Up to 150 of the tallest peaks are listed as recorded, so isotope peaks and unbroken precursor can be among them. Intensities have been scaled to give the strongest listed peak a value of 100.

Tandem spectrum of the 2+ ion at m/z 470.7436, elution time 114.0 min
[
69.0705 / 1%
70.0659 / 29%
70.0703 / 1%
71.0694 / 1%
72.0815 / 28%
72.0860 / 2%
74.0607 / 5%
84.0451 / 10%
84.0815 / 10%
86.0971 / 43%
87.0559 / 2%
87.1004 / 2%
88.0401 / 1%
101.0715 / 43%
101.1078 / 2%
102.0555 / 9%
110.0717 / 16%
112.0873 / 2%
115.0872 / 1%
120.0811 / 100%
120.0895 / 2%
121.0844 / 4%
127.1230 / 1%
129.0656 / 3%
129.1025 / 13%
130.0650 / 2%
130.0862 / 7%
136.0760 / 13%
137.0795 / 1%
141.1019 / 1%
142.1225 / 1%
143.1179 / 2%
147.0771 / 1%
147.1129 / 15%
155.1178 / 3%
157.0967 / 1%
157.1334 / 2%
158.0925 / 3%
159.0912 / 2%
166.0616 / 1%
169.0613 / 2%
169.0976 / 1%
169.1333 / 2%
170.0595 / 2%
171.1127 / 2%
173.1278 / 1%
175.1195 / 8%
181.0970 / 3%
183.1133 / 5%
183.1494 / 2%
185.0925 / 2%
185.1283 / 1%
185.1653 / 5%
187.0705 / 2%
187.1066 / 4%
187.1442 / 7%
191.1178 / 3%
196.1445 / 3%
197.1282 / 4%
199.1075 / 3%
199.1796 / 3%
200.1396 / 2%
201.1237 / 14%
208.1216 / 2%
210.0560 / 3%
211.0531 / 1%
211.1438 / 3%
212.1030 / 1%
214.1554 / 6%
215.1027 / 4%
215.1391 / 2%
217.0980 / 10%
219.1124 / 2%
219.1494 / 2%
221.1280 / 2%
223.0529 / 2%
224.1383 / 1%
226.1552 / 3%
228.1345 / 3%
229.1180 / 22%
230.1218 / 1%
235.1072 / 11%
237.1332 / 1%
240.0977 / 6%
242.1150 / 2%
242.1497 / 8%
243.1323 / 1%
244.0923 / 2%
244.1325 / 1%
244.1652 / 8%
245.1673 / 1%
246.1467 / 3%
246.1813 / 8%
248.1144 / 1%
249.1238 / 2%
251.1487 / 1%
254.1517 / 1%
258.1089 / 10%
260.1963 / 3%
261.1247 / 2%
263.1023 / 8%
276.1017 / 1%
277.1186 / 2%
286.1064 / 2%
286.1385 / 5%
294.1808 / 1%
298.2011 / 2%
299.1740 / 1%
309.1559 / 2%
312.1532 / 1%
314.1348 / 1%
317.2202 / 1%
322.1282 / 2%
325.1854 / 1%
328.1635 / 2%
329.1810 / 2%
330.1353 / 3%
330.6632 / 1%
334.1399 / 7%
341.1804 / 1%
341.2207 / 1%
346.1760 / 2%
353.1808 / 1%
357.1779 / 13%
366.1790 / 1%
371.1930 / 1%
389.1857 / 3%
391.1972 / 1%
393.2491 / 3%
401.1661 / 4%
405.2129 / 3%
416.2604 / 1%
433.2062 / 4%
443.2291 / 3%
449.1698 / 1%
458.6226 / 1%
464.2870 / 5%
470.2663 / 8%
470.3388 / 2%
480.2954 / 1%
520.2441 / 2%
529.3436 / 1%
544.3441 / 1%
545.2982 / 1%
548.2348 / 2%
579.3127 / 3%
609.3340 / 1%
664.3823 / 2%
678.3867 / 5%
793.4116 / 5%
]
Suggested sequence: FDVDAFVK (99%)
Formula: C45H65N9O13
Calculated mass: 939.4702 Da
Precursor mass error: +2.6 ppm
Cleavages seen: 7 of 7
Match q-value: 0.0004
Source protein: Prominin-like protein (CELE_M28.9, Q21571)
Position in protein: 243-250
Peaks accounted for:
72.0815,Imm-V
84.0815,Imm-K-17
88.0401,Imm-D
101.1078,Imm-K
120.0811,Imm-F
121.0844,Imm-F isotope
129.1025,y1-18
130.0862,y1-17
147.1129,y1
235.1072,a2
246.1813,y2
263.1023,b2
286.1385,internal VDA
334.1399,internal DAF
393.2491,y3
401.1661,internal DVDA
433.2062,internal VDAF
464.2870,y4
520.2441,a5
548.2348,b5
579.3127,y5
678.3867,y6
793.4116,y7

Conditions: The study covers Caenorhabditis elegans and Homo sapiens. Proteins were subjected to digestion with trypsin. Acquisition: HCD on Q Exactive HF.